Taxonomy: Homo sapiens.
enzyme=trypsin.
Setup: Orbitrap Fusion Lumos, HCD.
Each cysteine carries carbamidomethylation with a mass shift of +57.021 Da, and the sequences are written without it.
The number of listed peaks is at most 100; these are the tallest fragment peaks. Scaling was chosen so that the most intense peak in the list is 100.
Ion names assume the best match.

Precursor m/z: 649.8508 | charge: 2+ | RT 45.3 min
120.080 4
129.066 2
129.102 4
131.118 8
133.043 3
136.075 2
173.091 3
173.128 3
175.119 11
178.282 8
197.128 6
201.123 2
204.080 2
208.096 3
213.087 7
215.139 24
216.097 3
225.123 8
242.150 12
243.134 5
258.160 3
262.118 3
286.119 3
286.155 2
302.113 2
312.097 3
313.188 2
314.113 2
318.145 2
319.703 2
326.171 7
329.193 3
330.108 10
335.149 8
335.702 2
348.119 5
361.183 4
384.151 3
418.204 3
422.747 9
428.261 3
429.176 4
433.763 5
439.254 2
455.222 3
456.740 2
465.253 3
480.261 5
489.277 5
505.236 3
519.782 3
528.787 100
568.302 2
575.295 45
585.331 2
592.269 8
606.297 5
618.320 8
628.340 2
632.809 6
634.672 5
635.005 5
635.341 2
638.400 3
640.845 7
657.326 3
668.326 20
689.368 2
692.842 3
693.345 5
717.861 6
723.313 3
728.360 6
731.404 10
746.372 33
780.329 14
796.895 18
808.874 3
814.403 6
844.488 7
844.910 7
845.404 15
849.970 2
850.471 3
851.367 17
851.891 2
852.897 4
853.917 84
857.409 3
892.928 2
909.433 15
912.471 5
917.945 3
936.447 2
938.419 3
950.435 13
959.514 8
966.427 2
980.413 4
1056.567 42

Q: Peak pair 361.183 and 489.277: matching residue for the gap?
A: For a gap of 128.094, the match is lysine (K), with residue mass 128.095.

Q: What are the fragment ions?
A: y_1 (175.119); y_3 (361.183); y_4 (489.277); y_5 (618.320); y_6 (731.404); y_7 (844.488); y_7(2+) (422.747); y_8 (959.514); y_8(2+) (480.261); y_9 (1056.567); y_9(2+) (528.787); y_10(2+) (585.331); b_2 (243.134); b_5 (568.302); y_9-H2O(2+) (519.782); b_2-H2O (225.123); a_2 (215.139); precursor-H2O(2+) (640.845); internal-IPD (326.171); internal-IPDL (439.254)

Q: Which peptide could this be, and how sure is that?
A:
  EIPDLLEKGER | near certain, 99%

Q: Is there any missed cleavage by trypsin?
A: Missed cleavage count: 1; located after K8.

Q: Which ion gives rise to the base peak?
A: The peak at m/z 528.787 is assigned to y_9(2+), which represents the last 9 residues (PDLLEKGER), charge 2+.

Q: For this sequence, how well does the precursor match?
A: Referenced to the computed m/z of 649.8512, the error is -0.6 ppm.

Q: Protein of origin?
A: Receptor tyrosine-protein kinase erbB-2 (ERBB2, P04626), residues 930 to 940; it is shared, with other genes numbering 1.